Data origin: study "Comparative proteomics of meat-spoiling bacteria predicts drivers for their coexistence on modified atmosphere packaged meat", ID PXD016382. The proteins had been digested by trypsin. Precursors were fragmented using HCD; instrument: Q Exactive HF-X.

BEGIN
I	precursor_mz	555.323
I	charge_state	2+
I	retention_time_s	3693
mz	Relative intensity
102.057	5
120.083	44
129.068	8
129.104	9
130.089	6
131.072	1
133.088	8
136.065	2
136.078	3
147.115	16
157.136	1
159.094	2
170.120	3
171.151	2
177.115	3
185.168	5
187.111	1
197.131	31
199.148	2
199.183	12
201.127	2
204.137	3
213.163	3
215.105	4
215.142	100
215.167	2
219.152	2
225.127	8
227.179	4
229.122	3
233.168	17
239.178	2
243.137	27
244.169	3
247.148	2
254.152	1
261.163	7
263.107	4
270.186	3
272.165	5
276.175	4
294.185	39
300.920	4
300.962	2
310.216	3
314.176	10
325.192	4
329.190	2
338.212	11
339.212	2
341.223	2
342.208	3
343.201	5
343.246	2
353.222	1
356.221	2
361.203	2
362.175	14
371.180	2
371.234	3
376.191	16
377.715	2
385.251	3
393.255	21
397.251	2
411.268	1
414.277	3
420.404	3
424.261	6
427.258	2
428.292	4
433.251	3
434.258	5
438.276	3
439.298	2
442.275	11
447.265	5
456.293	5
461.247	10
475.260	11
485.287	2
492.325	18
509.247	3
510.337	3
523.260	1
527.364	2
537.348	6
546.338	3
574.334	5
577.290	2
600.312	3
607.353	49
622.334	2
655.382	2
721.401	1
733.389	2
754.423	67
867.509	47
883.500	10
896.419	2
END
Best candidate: EILFDVVFK (99%)
PTMs: none
Bond coverage: 7 of 8
Protein: Uncharacterized protein (CKN69_10700, A0A2R8A172)
Position in protein: 41-49
Species: Carnobacterium divergens
Order not shown by the fragments: E1-I2
Peak identities:
147.115,y1
294.185,y2
393.255,y3
492.325,y4
607.353,y5
754.423,y6
377.715,y6++
867.509,y7
434.258,y7++
243.137,b2
356.221,b3
129.104,y1-H2O
130.089,y1-NH3
276.175,y2-H2O
225.127,b2-H2O
338.212,b3-H2O
485.287,b4-H2O
600.312,b5-H2O
102.057,a1
215.142,a2
171.151,int. VV-CO
187.111,int. DV-CO
199.148,int. VV
199.183,int. IL-CO
215.105,int. DV
219.152,int. VF-CO
227.179,int. IL
233.168,int. LF-CO
247.148,int. VF
261.163,int. LF
263.107,int. FD
314.176,int. DVV
362.175,int. FDV
376.191,int. LFD
461.247,int. FDVV
475.260,int. LFDV
120.083,immonium F